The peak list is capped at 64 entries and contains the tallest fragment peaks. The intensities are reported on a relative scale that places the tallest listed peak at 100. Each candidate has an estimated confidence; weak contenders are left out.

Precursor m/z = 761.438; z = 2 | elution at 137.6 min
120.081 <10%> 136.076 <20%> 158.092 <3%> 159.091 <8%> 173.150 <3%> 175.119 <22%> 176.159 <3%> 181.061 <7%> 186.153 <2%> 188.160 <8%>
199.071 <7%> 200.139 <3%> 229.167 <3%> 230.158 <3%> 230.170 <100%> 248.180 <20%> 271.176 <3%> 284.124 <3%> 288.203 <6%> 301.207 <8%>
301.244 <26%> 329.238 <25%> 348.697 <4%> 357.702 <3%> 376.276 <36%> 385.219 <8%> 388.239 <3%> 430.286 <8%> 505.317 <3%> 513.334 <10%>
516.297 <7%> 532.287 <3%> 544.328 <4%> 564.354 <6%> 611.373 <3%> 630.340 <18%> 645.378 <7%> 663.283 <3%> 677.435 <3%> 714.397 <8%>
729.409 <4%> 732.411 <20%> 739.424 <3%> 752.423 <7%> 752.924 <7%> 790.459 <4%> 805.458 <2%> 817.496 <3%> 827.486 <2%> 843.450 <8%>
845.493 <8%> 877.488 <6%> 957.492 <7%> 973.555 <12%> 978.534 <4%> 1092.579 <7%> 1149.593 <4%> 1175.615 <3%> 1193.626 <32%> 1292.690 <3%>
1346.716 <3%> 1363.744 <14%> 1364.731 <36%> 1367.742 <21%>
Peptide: [TMT6plex]-VTNTSIQFNLR - 90%
Calculated monoisotopic mass: 1520.8514 Da; Matched intensity: 54%; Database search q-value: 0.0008; Protein: Patatin-like phospholipase domain-containing protein 2 (PNPLA2, Q96AD5); Position in protein: 207-217; Organism: Homo sapiens; Observed mass: 1520.861 Da; Stretches of unproven order: F8-N9
Peak labels:
120.081 → imm. F
158.092 → y1-NH3
175.119 → y1
230.170 → whole tag
271.176 → y2-NH3
288.203 → y2
301.244 → a1
329.238 → b1
385.219 → y3-NH3
430.286 → b2
532.287 → y4-NH3
544.328 → b3
645.378 → b4
714.397 → b5-H2O
732.411 → b5
752.423 → precursor-H2O++
752.924 → precursor-NH3++
790.459 → y6
817.496 → a6
827.486 → b6-H2O
845.493 → b6
877.488 → y7
973.555 → b7
978.534 → y8
1092.579 → y9
1175.615 → y10-H2O
1193.626 → y10

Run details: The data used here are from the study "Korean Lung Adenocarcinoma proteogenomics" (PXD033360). Sample origin: Homo sapiens. The sample: material: lung tissue; clinical group: never-smoker lung adenocarcinoma without EGFR or ALK alteration; extract: tryptic peptides, high-pH reversed-phase fraction, global proteome; fraction: 10. enzyme=trypsin. Acquisition details: instrument Q Exactive, fragmentation HCD.